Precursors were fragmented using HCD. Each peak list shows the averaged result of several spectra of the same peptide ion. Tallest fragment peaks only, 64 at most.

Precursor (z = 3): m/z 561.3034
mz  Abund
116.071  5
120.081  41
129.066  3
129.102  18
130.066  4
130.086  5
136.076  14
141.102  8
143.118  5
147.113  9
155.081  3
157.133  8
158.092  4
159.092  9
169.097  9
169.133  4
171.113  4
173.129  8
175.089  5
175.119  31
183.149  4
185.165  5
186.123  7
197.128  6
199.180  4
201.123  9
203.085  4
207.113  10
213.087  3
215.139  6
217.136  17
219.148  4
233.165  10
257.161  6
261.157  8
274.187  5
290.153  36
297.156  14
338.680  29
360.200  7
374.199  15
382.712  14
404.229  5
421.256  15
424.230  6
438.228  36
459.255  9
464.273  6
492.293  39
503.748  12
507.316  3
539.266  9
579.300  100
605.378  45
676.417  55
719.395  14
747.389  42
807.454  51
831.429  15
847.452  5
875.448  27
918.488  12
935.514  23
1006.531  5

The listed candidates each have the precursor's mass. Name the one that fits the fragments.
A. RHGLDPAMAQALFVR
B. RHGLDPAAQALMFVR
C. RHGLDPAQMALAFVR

Answer: C

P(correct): 0.99
Ions assigned: F immonium 120.08, int. PA-CO 141.10, int. GL-CO 143.12, y1-NH3 158.09, int. PA 169.10, int. GL 171.11, int. MA-CO 175.09, y1 175.12, int. MA 203.09, int. DP 213.09, y2-NH3 257.16, y2 274.19, b5^2+ 290.15, int. PAQ 297.16, b6^2+ 338.68, b7^2+ 374.20, y7^2+ 404.23, y3 421.26, b8^2+ 438.23, b4 464.27, y4 492.29, b9^2+ 503.75, b10^2+ 539.27, b5 579.30, y5 605.38, y6 676.42, a7 719.40, b7 747.39, y7 807.45, a8 847.45, b8 875.45, y8-NH3 918.49, y8 935.51